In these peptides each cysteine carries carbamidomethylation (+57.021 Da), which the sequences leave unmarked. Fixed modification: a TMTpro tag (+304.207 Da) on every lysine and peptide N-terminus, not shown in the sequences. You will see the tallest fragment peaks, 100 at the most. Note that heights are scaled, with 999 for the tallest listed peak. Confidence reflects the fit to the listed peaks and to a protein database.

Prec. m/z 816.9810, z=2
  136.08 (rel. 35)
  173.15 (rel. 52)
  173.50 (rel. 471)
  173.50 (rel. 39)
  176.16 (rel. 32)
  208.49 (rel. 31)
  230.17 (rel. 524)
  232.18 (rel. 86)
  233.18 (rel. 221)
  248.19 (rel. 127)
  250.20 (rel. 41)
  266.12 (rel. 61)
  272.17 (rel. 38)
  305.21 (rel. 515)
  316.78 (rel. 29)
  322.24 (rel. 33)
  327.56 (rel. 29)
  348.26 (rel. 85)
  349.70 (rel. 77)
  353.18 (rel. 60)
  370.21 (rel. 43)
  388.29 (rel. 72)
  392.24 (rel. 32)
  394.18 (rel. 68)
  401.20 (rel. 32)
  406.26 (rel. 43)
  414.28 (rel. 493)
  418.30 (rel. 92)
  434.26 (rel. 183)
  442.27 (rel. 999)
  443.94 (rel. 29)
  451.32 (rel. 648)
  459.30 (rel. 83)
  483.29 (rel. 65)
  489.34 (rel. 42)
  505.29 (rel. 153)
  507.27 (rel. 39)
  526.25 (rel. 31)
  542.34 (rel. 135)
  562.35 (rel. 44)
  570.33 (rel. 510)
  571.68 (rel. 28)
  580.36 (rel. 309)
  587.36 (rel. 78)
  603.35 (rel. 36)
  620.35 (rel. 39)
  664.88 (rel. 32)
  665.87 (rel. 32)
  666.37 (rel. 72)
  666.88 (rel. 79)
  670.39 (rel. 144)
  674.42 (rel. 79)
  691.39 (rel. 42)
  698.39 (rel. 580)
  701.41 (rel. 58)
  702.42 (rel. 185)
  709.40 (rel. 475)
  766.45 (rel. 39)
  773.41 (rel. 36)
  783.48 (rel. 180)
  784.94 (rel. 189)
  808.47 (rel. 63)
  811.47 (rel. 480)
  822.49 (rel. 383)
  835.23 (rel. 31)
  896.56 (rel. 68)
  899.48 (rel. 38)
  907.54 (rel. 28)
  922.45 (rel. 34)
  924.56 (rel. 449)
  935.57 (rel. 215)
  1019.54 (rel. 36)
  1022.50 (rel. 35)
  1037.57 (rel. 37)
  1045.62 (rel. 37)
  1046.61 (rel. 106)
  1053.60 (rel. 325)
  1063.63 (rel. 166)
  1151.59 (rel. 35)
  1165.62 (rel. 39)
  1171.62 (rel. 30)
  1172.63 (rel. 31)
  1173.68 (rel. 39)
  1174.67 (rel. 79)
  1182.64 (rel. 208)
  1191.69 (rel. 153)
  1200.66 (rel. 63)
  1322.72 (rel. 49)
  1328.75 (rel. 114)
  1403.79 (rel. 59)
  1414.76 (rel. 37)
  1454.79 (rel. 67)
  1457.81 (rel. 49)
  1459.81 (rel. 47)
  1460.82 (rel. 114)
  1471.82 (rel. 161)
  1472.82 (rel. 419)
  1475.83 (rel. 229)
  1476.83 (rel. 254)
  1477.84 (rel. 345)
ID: HQQLLEEK - 0.99
Modifications: only the fixed ones; Precursor error: -1.1 ppm; Matched intensity: 56%; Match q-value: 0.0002; Order not shown by the fragments: none
Ion assignments: 305.21 = whole tag | 370.21 = int(QQL) | 414.28 = a(1) | 442.27 = b(1) | 451.32 = y(1) | 483.29 = int(QQLL) | 542.34 = a(2) | 562.35 = y(2)-18 | 570.33 = b(2) | 580.36 = y(2) | 670.39 = a(3) | 691.39 = y(3)-18 | 698.39 = b(3) | 709.40 = y(3) | 783.48 = a(4) | 808.47 = precursor-17^2 | 811.47 = b(4) | 822.49 = y(4) | 896.56 = a(5) | 907.54 = b(5)-17 | 924.56 = b(5) | 935.57 = y(5) | 1045.62 = y(6)-18 | 1046.61 = y(6)-17 | 1053.60 = b(6) | 1063.63 = y(6) | 1165.62 = b(7)-17 | 1173.68 = y(7)-18 | 1174.67 = y(7)-17 | 1182.64 = b(7) | 1191.69 = y(7)

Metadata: Species sampled: Rattus norvegicus. Whole brain lysed in urea, Lys-C and trypsin digestion, 11-plex or 16-plex TMT labelling, offline basic reversed-phase fractionation, acidic LC-MS/MS on Orbitrap Fusion. Conditions of this sample: material: whole brain. Cleaved with trypsin. Spectra from Orbitrap Fusion, fragmentation method HCD.